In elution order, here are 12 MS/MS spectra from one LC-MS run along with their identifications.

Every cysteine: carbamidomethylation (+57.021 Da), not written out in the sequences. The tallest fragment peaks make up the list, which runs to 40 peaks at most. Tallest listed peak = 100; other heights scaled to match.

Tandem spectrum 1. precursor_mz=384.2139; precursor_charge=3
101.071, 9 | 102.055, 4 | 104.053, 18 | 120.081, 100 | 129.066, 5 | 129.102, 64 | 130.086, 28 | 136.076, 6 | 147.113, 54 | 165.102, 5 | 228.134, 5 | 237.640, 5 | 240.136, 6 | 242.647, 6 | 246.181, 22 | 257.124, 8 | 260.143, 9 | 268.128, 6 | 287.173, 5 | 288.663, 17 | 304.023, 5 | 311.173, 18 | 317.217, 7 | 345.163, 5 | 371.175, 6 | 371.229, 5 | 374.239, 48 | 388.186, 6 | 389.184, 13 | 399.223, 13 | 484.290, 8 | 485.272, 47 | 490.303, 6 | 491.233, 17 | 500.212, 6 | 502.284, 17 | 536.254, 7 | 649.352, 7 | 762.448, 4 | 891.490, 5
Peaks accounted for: 147.11 y1 +K; 246.18 y2 +V; 317.22 y3 +A; 374.24 y4 +G; 762.45 y7 +LFQ; 891.49 y8 +E; 260.14 b2 +MK; 389.18 b3 +E; 129.10 y1-H2O; 130.09 y1-NH3; 485.27 y5-NH3; 371.18 b3-H2O; 129.07 int. GA; 228.13 int. GAV; 257.12 int. QGA; 371.23 int. KEL; 101.07 Q immonium; 102.06 E immonium; 104.05 M immonium; 120.08 F immonium
Proposed sequence: MKELFQGAVK, very strong, 99%
Calculated monoisotopic mass: 1149.6216 Da
Intensity explained: 73%
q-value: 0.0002
Protein's organism: Helicobacter cinaedi
Observed mass: 1149.620 Da

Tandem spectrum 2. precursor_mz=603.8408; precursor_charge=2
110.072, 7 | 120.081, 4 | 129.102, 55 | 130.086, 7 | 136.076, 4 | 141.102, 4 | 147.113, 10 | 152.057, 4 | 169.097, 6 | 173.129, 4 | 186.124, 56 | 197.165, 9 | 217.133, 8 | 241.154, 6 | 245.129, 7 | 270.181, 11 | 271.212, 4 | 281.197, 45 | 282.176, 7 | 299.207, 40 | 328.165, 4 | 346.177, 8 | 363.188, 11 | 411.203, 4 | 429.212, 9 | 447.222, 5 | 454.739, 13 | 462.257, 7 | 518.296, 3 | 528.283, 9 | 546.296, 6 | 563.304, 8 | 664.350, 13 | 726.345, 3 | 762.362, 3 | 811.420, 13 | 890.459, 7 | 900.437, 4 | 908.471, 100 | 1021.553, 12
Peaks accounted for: 147.11 y1 +K; 363.19 y3 +SE; 462.26 y4 +V; 563.30 y5 +T; 664.35 y6 +T; 811.42 y7 +F; 908.47 y8 +P; 454.74 y8++; 1021.55 y9 +L; 186.12 b2 +GK; 299.21 b3 +L; 129.10 y1-H2O; 130.09 y1-NH3; 890.46 y8-H2O; 169.10 b2-NH3; 281.20 b3-H2O; 271.21 a3; 217.13 int. PF-CO; 245.13 int. PF; 328.17 int. PFT-H2O; 346.18 int. PFT; 447.22 int. PFTT; 546.30 int. PFTTV; 120.08 F immonium
Proposed sequence: GKLPFTTVSEK, very strong, 99%
Calculated monoisotopic mass: 1205.6656 Da
Intensity explained: 83%
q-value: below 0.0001
Protein's organism: Helicobacter cinaedi
Observed mass: 1205.667 Da

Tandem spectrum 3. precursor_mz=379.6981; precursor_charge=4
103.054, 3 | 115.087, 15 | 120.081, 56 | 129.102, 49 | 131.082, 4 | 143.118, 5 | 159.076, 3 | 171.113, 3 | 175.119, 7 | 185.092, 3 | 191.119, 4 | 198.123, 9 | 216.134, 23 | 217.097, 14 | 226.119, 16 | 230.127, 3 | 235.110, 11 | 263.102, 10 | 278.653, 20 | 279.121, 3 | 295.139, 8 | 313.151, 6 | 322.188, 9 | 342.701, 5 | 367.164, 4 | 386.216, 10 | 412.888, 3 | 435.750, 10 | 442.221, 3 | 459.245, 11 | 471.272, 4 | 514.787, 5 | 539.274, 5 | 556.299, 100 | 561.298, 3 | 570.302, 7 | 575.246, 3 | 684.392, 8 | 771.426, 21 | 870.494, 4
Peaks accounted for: 175.12 y1 +R; 322.19 y2 +F; 459.25 y3 +H; 230.13 y3++; 556.30 y4 +P; 278.65 y4++; 684.39 y5 +K; 342.70 y5++; 771.43 y6 +S; 386.22 y6++; 870.49 y7 +V; 435.75 y7++; 471.27 y8++ +A; 514.79 y9++ +S; 263.10 b2 +FD; 575.25 b5 +PQS; 442.22 y3-NH3; 539.27 y4-NH3; 570.30 y10-NH3++; 235.11 a2; 131.08 int. SA-CO; 143.12 int. AV-CO; 159.08 int. SA; 171.11 int. AV; 198.12 int. PQ-CO; 216.13 int. SK; 226.12 int. PQ; 295.14 int. PQS-H2O; 313.15 int. PQS; 120.08 F immonium
Proposed sequence: FDPQSAVSKPHFR, very strong, 99%
Calculated monoisotopic mass: 1514.7630 Da
Intensity explained: 79%
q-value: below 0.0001
Protein's organism: Helicobacter cinaedi
Observed mass: 1514.763 Da

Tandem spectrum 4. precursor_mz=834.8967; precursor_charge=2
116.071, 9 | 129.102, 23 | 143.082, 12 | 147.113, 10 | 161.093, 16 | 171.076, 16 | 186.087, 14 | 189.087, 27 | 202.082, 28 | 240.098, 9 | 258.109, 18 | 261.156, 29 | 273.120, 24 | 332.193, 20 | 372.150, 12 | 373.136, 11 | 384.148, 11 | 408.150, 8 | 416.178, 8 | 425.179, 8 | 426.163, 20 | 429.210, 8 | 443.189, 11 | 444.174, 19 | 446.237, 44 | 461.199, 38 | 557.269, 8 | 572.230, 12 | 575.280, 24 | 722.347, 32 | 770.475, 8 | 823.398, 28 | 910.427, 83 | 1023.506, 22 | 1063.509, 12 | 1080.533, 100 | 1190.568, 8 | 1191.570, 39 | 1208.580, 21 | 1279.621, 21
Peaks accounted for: 147.11 y1 +K; 261.16 y2 +N; 332.19 y3 +A; 446.24 y4 +N; 575.28 y5 +E; 722.35 y6 +F; 823.40 y7 +T; 910.43 y8 +S; 1023.51 y9 +L; 1080.53 y10 +G; 1279.62 y12 +AQ; 189.09 b2 +ST; 461.20 b5 +SNA; 129.10 y1-H2O; 429.21 y4-NH3; 557.27 y5-H2O; 1063.51 y10-NH3; 1191.57 y11-NH3; 171.08 b2-H2O; 258.11 b3-H2O; 372.15 b4-H2O; 373.14 b4-NH3; 443.19 b5-H2O; 444.17 b5-NH3; 572.23 b6-NH3; 161.09 a2; 186.09 int. NA; 202.08 int. SN; 273.12 int. SNA
Proposed sequence: STSNAQGLSTFENANK, very strong, 99%
Calculated monoisotopic mass: 1667.7751 Da
Intensity explained: 86%
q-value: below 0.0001
Observed mass: 1667.779 Da

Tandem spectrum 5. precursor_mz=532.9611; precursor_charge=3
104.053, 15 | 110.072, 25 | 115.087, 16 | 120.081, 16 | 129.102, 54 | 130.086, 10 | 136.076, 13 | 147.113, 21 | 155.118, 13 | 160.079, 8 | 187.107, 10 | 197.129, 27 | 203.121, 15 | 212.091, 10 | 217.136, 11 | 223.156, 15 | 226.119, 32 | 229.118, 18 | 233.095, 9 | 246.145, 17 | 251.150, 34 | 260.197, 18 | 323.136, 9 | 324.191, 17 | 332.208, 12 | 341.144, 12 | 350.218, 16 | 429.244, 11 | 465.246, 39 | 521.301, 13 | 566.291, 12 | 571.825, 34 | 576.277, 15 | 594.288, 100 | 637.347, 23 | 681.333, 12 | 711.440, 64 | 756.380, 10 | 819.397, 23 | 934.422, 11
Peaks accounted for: 147.11 y1 +K; 260.20 y2 +I; 711.44 y6; 521.30 y9++ +SDK; 571.83 y10++ +T; 637.35 y11++ +M; 324.19 b3 +[Gln->pyro-Glu]-QIV; 129.10 y1-H2O; 130.09 y1-NH3; 197.13 a2; 104.05 M immonium
Proposed sequence: [Gln->pyro-Glu]-QIVMTSDKPPKEIK, strong, 90%
Calculated monoisotopic mass: 1595.8593 Da
Intensity explained: 35%
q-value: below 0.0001
Protein's organism: Helicobacter cinaedi
Observed mass: 1595.861 Da

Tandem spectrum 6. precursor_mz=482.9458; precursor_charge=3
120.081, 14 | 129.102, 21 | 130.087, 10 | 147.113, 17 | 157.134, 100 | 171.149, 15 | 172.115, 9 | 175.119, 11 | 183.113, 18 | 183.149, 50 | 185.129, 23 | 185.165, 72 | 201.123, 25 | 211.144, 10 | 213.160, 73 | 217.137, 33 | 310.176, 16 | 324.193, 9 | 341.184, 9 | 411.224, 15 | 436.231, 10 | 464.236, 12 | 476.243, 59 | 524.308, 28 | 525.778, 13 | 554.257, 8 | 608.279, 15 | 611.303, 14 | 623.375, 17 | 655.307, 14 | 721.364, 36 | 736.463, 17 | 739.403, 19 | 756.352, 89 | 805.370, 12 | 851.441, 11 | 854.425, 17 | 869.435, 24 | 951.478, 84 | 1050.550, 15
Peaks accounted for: 147.11 y1 +K; 464.24 y4 +STE; 611.30 y5 +F; 739.40 y6 +K; 854.43 y7 +D; 951.48 y8 +P; 476.24 y8++; 1050.55 y9 +V; 525.78 y9++; 185.13 b2 +AI; 129.10 y1-H2O; 130.09 y1-NH3; 157.13 a2; 341.18 int. PDK; 120.08 F immonium
Proposed sequence: AILVVPDKFSTEK, very strong, 99%
Calculated monoisotopic mass: 1445.8130 Da
Intensity explained: 40%
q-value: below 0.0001
Protein's organism: Helicobacter cinaedi
Observed mass: 1445.816 Da
Likely interfering peptide: EVLVLTYK/2 at m/z 482.79, with 310.18 y2; 411.22 y3; 524.31 y4; 623.38 y5; 736.46 y6

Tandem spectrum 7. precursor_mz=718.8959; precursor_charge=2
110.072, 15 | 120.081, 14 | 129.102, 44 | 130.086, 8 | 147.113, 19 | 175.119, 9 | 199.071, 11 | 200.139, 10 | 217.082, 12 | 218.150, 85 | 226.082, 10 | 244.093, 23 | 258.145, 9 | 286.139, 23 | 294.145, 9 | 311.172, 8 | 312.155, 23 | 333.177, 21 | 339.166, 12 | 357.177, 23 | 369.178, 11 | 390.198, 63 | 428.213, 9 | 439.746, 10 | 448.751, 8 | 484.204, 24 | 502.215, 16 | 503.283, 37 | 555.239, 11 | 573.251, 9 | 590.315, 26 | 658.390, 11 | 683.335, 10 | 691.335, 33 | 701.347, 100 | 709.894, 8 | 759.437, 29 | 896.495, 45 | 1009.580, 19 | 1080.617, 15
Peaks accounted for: 175.12 y1 +R; 658.39 y5; 759.44 y6 +T; 896.50 y7 +H; 448.75 y7++; 1009.58 y8 +L; 1080.62 y9 +A; 244.09 b2 +EN; 357.18 b3 +L; 428.21 b4 +A; 439.75 y7-H2O++; 226.08 b2-H2O; 339.17 b3-H2O; 709.89 precursor-H2O++; 110.07 H immonium
Proposed sequence: ENLALHTLLQER, very strong, 99%
Calculated monoisotopic mass: 1435.7783 Da
Intensity explained: 28%
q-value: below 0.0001
Protein's organism: Helicobacter cinaedi
Observed mass: 1435.777 Da

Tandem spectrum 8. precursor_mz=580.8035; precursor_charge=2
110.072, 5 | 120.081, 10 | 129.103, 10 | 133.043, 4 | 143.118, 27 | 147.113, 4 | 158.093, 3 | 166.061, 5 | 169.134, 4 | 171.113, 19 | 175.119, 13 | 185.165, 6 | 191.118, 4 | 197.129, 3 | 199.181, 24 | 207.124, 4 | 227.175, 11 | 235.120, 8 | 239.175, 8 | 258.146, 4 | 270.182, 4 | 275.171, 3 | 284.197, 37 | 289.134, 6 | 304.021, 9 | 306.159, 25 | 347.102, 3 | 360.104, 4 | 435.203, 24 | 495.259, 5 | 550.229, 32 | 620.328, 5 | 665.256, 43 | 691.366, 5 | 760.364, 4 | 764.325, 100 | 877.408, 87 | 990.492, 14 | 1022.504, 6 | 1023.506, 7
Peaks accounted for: 175.12 y1 +R; 306.16 y2 +M; 435.20 y3 +E; 550.23 y4 +D; 665.26 y5 +D; 764.33 y6 +V; 877.41 y7 +I; 990.49 y8 +I; 171.11 b2 +GL; 284.20 b3 +I; 158.09 y1-NH3; 289.13 y2-NH3; 143.12 a2; 199.18 int. LI-CO; 227.18 int. LI; 360.10 int. DDE
Proposed sequence: GLIIVDDEMR, very strong, 99%
Calculated monoisotopic mass: 1159.5907 Da
Intensity explained: 78%
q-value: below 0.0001
Protein's organism: Helicobacter cinaedi
Observed mass: 1159.592 Da

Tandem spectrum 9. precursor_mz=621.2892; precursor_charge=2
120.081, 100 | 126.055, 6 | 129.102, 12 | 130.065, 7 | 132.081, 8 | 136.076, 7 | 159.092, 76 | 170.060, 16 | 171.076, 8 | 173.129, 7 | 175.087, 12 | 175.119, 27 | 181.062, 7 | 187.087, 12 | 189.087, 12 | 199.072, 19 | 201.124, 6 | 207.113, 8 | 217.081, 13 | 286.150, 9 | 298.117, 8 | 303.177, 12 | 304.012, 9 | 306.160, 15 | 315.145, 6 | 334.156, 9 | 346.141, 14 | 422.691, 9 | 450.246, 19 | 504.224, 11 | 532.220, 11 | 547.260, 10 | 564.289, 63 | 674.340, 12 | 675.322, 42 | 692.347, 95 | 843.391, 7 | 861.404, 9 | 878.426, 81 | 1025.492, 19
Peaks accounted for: 175.12 y1 +R; 303.18 y2 +Q; 450.25 y3 +F; 564.29 y4 +N; 692.35 y5 +Q; 878.43 y6 +W; 1025.49 y7 +F; 217.08 b2 +ES; 286.15 y2-NH3; 547.26 y4-NH3; 675.32 y5-NH3; 861.40 y6-NH3; 199.07 b2-H2O; 346.14 b3-H2O; 532.22 b4-H2O; 189.09 a2; 306.16 int. FW-CO; 315.15 int. WQ; 334.16 int. FW; 120.08 F immonium; 159.09 W immonium
Proposed sequence: ESFWQNFQR, very strong, 99%
Calculated monoisotopic mass: 1240.5625 Da
Intensity explained: 79%
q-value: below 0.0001
Protein's organism: Helicobacter cinaedi
Observed mass: 1240.564 Da

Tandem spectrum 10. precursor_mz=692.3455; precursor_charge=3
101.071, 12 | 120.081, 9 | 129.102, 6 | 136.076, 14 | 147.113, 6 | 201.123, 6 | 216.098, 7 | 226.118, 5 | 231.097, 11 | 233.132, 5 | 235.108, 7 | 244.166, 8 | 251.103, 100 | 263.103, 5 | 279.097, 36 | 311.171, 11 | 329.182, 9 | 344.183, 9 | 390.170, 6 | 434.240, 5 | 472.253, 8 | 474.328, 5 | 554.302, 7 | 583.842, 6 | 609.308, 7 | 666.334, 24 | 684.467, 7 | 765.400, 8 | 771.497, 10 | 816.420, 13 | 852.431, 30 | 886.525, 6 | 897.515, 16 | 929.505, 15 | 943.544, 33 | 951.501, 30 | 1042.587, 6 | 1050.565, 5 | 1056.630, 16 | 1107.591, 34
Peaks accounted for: 147.11 y1 +K; 244.17 y2 +P; 472.25 y4 +NN; 609.31 y5 +H; 666.33 y6 +G; 765.40 y7 +V; 852.43 y8 +S; 951.50 y9 +V; 1050.57 y10 +V; 1107.59 y11 +G; 554.30 y11++; 279.10 b2 +DY; 129.10 y1-H2O; 251.10 a2; 235.11 int. DF-CO; 263.10 int. DF; 120.08 F immonium; 136.08 Y immonium
Proposed sequence: DYIDFGSGIGVVSVGHNNPK, very strong, 99%
Calculated monoisotopic mass: 2074.0120 Da
Intensity explained: 61%
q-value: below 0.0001
Protein's organism: Helicobacter cinaedi
Observed mass: 2074.015 Da
Likely interfering peptide: LSQLGDSPITLIK/2 at m/z 692.91, with 201.12 b2; 329.18 b3; 474.33 y4; 684.47 y6; 771.50 y7; 886.53 y8; 943.54 y9; 1056.63 y10

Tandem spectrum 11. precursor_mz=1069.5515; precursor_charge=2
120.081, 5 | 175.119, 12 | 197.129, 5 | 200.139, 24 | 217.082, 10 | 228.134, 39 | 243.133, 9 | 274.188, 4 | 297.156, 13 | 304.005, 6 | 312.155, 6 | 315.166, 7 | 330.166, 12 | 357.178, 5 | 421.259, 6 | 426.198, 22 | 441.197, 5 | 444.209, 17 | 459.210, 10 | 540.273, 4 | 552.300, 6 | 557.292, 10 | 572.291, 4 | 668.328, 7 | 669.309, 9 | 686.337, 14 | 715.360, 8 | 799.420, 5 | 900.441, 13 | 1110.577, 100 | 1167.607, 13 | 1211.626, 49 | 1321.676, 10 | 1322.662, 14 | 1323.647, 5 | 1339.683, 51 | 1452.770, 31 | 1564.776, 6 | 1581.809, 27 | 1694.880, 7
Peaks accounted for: 175.12 y1 +R; 274.19 y2 +V; 421.26 y3 +F; 552.30 y4 +M; 715.36 y5 +Y; 900.44 y7 +GQ; 1110.58 y9 +PL; 1211.63 y10 +T; 1339.68 y11 +Q; 1452.77 y12 +I; 1581.81 y13 +E; 1694.88 y14 +I; 228.13 b2 +NL; 315.17 b3 +S; 444.21 b4 +E; 557.29 b5 +I; 686.34 b6 +E; 799.42 b7 +I; 1321.68 y11-H2O; 1322.66 y11-NH3; 1564.78 y13-NH3; 297.16 b3-H2O; 426.20 b4-H2O; 668.33 b6-H2O; 669.31 b6-NH3; 200.14 a2; 217.08 int. SE; 243.13 int. EI; 312.16 int. LSE-H2O; 330.17 int. LSE; 459.21 int. SEIE; 120.08 F immonium
Proposed sequence: NLSEIEIQTPLGQYMFVR, very strong, 99%
Calculated monoisotopic mass: 2137.0878 Da
Intensity explained: 92%
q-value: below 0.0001
Protein's organism: Helicobacter cinaedi
Observed mass: 2137.088 Da

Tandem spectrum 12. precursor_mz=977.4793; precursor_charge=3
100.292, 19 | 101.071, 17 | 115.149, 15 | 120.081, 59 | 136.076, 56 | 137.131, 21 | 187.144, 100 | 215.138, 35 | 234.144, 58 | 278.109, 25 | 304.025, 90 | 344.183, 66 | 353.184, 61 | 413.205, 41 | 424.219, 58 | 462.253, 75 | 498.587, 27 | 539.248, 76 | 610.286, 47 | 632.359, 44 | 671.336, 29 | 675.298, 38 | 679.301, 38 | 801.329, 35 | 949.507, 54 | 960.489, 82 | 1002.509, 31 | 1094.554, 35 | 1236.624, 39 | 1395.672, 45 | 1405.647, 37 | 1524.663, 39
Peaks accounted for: 234.14 y2 +SK; 462.25 y4 +VE; 632.36 y6 +AV; 949.51 y9 +SMV; 1395.67 y13; 215.14 b2 +TI; 344.18 b3 +E; 187.14 a2; 413.21 int. LSPD; 424.22 int. YIF; 675.30 int. PDGEYI; 120.08 F immonium; 136.08 Y immonium
Proposed sequence: TIELSPDGEYIFVACNTASMVAVVESK, strong, 90%
Calculated monoisotopic mass: 2929.4089 Da
Intensity explained: 49%
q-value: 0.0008
Observed mass: 2929.416 Da

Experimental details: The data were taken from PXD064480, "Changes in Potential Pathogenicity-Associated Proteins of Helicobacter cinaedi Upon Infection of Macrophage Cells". Organism(s): Helicobacter cinaedi CCUG 18818 = ATCC BAA-847. Proteome of Helicobacter cinaedi strain BAA-847 was profiled under standard culture conditions and after 24 h infection of M1-type macrophages derived from donor blood, to find proteins linked to pathogenicity and foam cell formation. Bacterial cells lysed in SDS/urea, reduced with DTT, alkylated with iodoacetamide, trypsin digested, StageTip desalted; nanoLC on 50 cm C18 column, Q Exactive HF-X DDA top-15 HCD; Mascot and X! Tandem search. Sample details: strain: ATCC BAA-847. For digestion, trypsin was used.